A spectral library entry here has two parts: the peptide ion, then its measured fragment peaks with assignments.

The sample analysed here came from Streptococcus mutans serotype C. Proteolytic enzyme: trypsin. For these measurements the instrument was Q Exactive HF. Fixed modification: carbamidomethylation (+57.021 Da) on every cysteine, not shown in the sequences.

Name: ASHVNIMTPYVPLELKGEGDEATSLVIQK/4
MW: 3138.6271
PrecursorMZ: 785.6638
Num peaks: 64
233.128 96 internal-PY-28
240.134 11
242.151 25 internal-IQ
257.162 25 y2-18
258.144 55 y2-17
261.123 93 internal-PY
268.165 46
274.103 37
275.171 44 y2
296.134 40 b3
340.185 79 internal-PLE
360.191 13 internal-PYV
388.252 63 y3
395.204 35 b4
425.277 13
453.272 46 internal-PLEL
454.224 23
467.233 28 b9-18^2
487.324 32 y4
502.213 24
509.247 42 b5
581.361 12 internal-PLELK
600.408 14 y5
622.326 97 b6
670.318 11
687.436 45 y6
725.374 11 a7
737.895 12 y14^2
753.369 60 b7
755.367 13
769.372 14
778.358 33
788.487 38 y7
810.383 12
811.397 25
836.405 74 b8-18
854.418 100 b8
859.514 25 y8
914.417 11
939.464 22
964.027 92 y18^2
985.459 32
988.559 12 y9
1001.438 11
1068.514 24
1088.542 11
1097.022 25
1097.549 42
1114.537 79 b10
1129.024 23
1129.526 46
1139.556 13
1160.605 29 y11
1185.585 34
1186.603 13
1213.587 31 b11
1289.645 14 y12
1329.647 13 y13-17
1346.672 68 y13
1440.698 11
1474.737 21
1475.749 26
1539.772 14
1653.868 11
Confidence: confident, 99%

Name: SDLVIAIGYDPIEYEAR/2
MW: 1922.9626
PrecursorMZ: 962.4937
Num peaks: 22
136.075 17 immonium Y
157.134 5 internal-IA-28
159.091 4
185.129 6 internal-IA
185.165 15 internal-LV-28
213.160 7 internal-LV
233.129 4
246.156 5 y2
303.657 30
316.149 51 b3
415.217 23 b4
486.254 14
528.303 7 b5
599.335 16 b6
860.403 5 y7-17
877.441 100 y7
1155.529 18 y9
1212.548 74 y10
1290.588 6
1325.622 27 y11
1396.654 28 y12
1509.754 18 y13
Confidence: fairly confident, 90%

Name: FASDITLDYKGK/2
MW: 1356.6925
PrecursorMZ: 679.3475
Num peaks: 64
105.066 11
120.081 79 immonium F
129.102 28 y1-18
136.076 5 immonium Y
147.113 7 y1
171.113 7
187.144 3
191.118 46 a2
199.108 6
201.123 40
204.134 12 y2
215.139 5
216.097 9
216.674 12
219.113 36 b2
229.118 100
240.134 3
258.145 8
274.103 5 internal-ASD
276.157 5
292.167 8
303.655 3
306.145 5 b3
309.157 7
327.166 8
330.164 10 internal-DIT
332.229 11 y3
410.205 4
421.171 10 b4
428.214 6
489.265 10
495.292 18 y4
499.276 4
506.264 5
508.275 19
564.817 4
588.331 7
610.318 15 y5
641.326 6
646.323 5
689.379 14
723.400 16 y6
740.391 6
755.418 9
800.413 5
817.438 12
824.451 35 y7
870.438 7
918.488 16
937.536 11 y8
997.526 4
998.511 5
1015.540 57
1033.498 4
1034.512 6
1052.560 7 y9
1128.615 5
1134.544 7
1135.564 9
1139.593 24 y10
1140.577 10
1210.630 5 y11
1290.636 4
1291.635 8
Confidence: fairly confident, 90%